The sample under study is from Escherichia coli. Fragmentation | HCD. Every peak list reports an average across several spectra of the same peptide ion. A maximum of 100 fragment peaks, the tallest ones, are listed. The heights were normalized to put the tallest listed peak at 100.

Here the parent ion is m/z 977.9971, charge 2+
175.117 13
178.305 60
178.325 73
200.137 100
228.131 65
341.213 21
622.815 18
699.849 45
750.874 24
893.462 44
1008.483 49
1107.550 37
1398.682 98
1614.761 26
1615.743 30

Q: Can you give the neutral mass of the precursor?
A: 1953.980 Da, found by subtracting 1.00728 from the m/z and multiplying the difference by 2.

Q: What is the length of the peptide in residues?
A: It contains 17 residues.

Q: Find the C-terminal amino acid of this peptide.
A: The residue is arginine (R).

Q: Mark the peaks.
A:
- y1, 175.12
- y7, 893.46
- y8, 1008.48
- y9, 1107.55
- y10 2+, 622.82
- y12, 1398.68
- y12 2+, 699.85
- y14, 1614.76
- b2, 228.13
- b3, 341.21
- a2, 200.14
- y14 isotope, 1615.74

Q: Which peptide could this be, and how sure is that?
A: NIIDTPGHVDFTIEVER
Certainty: 99%

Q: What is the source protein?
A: Elongation factor G (fusA, P0A6M8), residues 85 to 101.

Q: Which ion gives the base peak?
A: The ion a2 gives the peak at m/z 200.137; it corresponds to the first 2 residues (NI), charge 1+, minus CO.

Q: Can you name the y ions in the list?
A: y1, y7, y8, y9, y10, y12 and y14.

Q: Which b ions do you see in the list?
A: b2 and b3.